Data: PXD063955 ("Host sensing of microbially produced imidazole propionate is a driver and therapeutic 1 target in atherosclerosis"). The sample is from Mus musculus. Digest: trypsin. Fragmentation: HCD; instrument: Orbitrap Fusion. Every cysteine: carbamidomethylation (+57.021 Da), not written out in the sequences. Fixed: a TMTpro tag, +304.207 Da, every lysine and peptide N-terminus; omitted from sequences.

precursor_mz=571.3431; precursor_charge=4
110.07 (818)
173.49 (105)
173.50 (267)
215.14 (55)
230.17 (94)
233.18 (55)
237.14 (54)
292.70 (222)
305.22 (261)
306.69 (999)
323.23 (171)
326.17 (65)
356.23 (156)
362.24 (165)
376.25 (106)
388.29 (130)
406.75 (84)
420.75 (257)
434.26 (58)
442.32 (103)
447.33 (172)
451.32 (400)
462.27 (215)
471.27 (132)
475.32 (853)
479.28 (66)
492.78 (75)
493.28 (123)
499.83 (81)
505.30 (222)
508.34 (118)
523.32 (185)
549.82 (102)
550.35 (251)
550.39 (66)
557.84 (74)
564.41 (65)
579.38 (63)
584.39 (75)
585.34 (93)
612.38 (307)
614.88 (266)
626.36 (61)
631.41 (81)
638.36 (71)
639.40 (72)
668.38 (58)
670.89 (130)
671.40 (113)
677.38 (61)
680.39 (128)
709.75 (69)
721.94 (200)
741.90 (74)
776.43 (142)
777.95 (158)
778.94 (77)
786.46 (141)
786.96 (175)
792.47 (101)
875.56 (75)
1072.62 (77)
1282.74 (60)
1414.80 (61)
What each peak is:
306.69: b(3)++
475.32: b(2)
110.07: Imm-H
451.32: y(1)
612.38: b(3)
614.88: y(5)++
305.22: intact tag
420.75: b(5)++
550.35: y(4)++
462.27: b(6)-H2O++
721.94: y(7)++
786.96: y(8)++ iso1
447.33: a(2)
362.24: b(1)
777.95: y(8)-NH3++
356.23: b(4)++
786.46: y(8)++
471.27: b(6)++
442.32: y(2)++
499.83: y(3)++
584.39: a(3)
215.14: TL internal
237.14: HV internal
Sequence: GIHVETLETDKK
Conf.: confident
Lower-ranked matches: none
Calculated monoisotopic mass: 2281.3463 Da | Precursor error: -1.3 ppm | Measured neutral mass: 2281.343 Da | Residues the ladder does not order: none